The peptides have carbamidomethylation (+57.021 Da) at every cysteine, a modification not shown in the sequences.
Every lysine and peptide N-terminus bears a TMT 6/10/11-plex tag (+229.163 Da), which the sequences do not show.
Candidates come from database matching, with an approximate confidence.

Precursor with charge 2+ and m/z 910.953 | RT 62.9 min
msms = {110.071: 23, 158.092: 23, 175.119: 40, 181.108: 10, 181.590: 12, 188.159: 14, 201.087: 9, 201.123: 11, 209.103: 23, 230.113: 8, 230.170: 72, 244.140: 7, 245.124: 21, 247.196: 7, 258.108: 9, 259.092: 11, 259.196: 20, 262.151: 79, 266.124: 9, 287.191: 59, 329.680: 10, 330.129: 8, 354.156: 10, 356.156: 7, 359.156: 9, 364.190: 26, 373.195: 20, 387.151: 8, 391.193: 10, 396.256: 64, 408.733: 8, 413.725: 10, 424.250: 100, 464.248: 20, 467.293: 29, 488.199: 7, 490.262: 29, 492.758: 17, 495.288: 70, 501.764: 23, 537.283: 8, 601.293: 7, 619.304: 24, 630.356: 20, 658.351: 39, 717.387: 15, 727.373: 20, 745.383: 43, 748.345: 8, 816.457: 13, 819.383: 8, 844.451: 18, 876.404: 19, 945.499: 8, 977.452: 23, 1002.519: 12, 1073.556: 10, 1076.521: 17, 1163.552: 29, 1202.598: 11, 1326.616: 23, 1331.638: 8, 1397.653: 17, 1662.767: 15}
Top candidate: GHAYSVTGAEEVESR (0.99)
Theoretical neutral mass: 1819.8903 Da
Intensity explained: 89%
Bond coverage: 14 of 14
Observed mass: 1819.891 Da
Peak annotations: y1+ at 175.119; y2+ at 262.151; y3+ at 391.193; y4+ at 490.262; y5+ at 619.304; y6+ at 748.345; y7+ at 819.383; y8+ at 876.404; y9+ at 977.452; y10+ at 1076.521; y11+ at 1163.552; y12+ at 1326.616; y13+ at 1397.653; b1+ at 287.191; b2+ at 424.250; b3+ at 495.288; b4+ at 658.351; b5+ at 745.383; b6+ at 844.451; b7+ at 945.499; b8+ at 1002.519; b8++ at 501.764; b9+ at 1073.556; b9++ at 537.283; b10+ at 1202.598; b11+ at 1331.638; y1-NH3+ at 158.092; y2-H2O+ at 244.140; y2-NH3+ at 245.124; y5-H2O+ at 601.293; b5-H2O+ at 727.373; b7-H2O++ at 464.248; b8-H2O++ at 492.758; a1+ at 259.196; a2+ at 396.256; a3+ at 467.293; a4+ at 630.356; a5+ at 717.387; a6+ at 816.457; internal HA-CO at 181.108; internal AE at 201.087; internal VT at 201.123; internal HA at 209.103; internal TGA at 230.113; internal GAE at 258.108; internal EE at 259.092; internal AEE at 330.129; internal TGAE at 359.156; internal GAEE at 387.151; immonium H at 110.071; cleaved tag at 230.170

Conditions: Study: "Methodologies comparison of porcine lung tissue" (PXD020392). The sample was taken from Sus scrofa domesticus. Sample conditions: material: lung tissue; tmt mix: control and hydrogen sulfide inhalation lung samples; fraction: fraction 4. Enzyme: trypsin. Instrument = Orbitrap Fusion Lumos; fragmentation = HCD.